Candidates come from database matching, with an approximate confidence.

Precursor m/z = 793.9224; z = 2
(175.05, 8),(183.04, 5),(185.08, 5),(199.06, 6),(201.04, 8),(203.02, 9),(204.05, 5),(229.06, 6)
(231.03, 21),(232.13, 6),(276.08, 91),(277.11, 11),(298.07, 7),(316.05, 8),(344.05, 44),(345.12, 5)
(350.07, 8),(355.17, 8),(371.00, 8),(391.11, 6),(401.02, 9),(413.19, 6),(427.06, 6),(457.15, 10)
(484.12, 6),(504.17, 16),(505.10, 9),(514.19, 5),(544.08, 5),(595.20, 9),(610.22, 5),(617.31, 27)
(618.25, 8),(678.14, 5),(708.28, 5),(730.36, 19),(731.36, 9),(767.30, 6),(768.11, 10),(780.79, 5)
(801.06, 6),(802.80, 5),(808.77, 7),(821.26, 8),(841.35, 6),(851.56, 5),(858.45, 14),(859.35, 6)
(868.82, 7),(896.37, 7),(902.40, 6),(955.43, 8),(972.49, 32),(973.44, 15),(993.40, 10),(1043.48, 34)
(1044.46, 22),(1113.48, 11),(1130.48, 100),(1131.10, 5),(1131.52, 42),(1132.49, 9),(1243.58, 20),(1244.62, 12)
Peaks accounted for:
175.05 → y(1)+ +R
276.08 → y(2)+ +T
391.11 → y(3)+ +D
504.17 → y(4)+ +L
617.31 → y(5)+ +I
730.36 → y(6)+ +I
858.45 → y(7)+ +Q
972.49 → y(8)+ +N
1043.48 → y(9)+ +A
1130.48 → y(10)+ +S
1243.58 → y(11)+ +L
231.03 → b(2)+ +DD
344.05 → b(3)+ +L
457.15 → b(4)+ +L
544.08 → b(5)+ +S
841.35 → y(7)-NH3+
955.43 → y(8)-NH3+
1113.48 → y(10)-NH3+
203.02 → a(2)+
316.05 → a(3)+
618.25 → y(5)+ isotope
731.36 → y(6)+ isotope
859.35 → y(7)+ isotope
973.44 → y(8)+ isotope
1044.46 → y(9)+ isotope
1244.62 → y(11)+ isotope
Suggested sequence: DDLLSANQIILDTR [99%]
PTMs: none; Formula: C67H115N19O25; Monoisotopic mass: 1585.8312 Da; Error: -0.6 ppm; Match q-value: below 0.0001; From protein: Glucose-1-phosphate thymidyltransferase (Tery_1537, Q115K6); Taxon: Trichodesmium erythraeum; Precursor neutral mass: 1585.830 Da; Order taken from the database: none

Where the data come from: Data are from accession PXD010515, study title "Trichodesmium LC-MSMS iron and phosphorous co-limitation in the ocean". Material from Trichodesmium erythraeum IMS101 was analysed. Sample conditions: strain: IMS101. Cleaved with trypsin. Measurements were performed with Orbitrap Fusion as the instrument. Fragments were measured at unit resolution, so match them within 0.5 m/z.